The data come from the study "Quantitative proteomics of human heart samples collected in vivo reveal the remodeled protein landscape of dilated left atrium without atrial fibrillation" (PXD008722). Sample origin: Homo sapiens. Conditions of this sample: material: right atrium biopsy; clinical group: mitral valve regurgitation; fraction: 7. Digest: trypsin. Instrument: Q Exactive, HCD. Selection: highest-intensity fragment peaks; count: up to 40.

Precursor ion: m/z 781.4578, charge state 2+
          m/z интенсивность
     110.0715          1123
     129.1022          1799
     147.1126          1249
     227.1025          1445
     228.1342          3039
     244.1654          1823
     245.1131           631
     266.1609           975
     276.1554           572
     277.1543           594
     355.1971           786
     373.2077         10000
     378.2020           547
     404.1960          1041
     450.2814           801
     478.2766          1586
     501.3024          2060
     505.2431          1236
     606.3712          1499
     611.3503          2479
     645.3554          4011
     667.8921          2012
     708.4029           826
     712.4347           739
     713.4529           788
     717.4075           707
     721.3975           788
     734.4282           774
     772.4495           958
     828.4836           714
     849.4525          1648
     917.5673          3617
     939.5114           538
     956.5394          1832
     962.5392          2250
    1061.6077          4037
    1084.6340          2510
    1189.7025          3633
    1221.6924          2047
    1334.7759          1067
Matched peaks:
- 373.21: y3
- 1061.61: b9
- 1189.70: b10
- 228.13: b2
- 1084.63: y9
- 611.35: y10(2+)
- 962.54: b8
- 501.30: y4
- 1221.69: y10
- 667.89: y11(2+)
- 956.54: y8
- 129.10: y1-H2O
- 849.45: b7
- 478.28: b4
- 606.37: b5
- 227.10: internal-PE
- 147.11: y1
- 110.07: H immonium
- 1334.78: y11
- 266.16: internal-HK
- 772.45: prec-H2O(2+)
- 708.40: b12(2+)
- 450.28: a4
- 713.45: y6
- 355.20: y3-H2O
- 734.43: b6
- 828.48: y7
- 717.41: b6-NH3
- 276.16: y2
- 939.51: y8-NH3
Leading candidate: VQIHKQDIVKPEK
Assignment confidence: 0.99
Modified residues: none | Calculated mass: 1560.8988 Da | Explained intensity: 79% | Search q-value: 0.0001 | From protein: Triadin (TRDN, Q13061) | Residues: 538-550 | Order not shown by the fragments: V1-Q2